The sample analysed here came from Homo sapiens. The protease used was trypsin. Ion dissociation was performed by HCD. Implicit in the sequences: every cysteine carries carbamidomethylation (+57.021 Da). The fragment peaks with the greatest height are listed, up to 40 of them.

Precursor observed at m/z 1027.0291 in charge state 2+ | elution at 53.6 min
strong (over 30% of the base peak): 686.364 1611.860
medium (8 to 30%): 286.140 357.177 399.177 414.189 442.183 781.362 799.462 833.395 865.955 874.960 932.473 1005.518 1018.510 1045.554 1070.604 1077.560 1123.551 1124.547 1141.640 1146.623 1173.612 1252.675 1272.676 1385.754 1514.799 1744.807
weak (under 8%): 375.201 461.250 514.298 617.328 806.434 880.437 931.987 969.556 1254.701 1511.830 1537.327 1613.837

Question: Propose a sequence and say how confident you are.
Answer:
1) (+43.01)-FNHPEIVQLVSELEAER (0.99)

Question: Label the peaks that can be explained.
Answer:
375.201: y3
617.328: y5
833.395: y7
932.473: y8
1045.554: y9
1173.612: y10
1272.676: y11
1385.754: y12
1514.799: y13
1611.860: y14
806.434: y14 2+
874.960: y15 2+
931.987: y16 2+
442.183: b3
781.362: b6
880.437: b7
865.955: y15-H2O 2+
414.189: a3
1018.510: precursor-NH3 2+

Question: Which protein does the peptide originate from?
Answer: 5'-deoxynucleotidase HDDC2 (HDDC2, Q7Z4H3), residues 175 to 191.

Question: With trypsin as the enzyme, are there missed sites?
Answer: No, none.

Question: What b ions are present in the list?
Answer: b3, b6 and b7.

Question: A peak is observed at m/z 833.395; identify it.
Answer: mz=833.395; ion=y7; description=the last 7 residues (SELEAER), charge 1+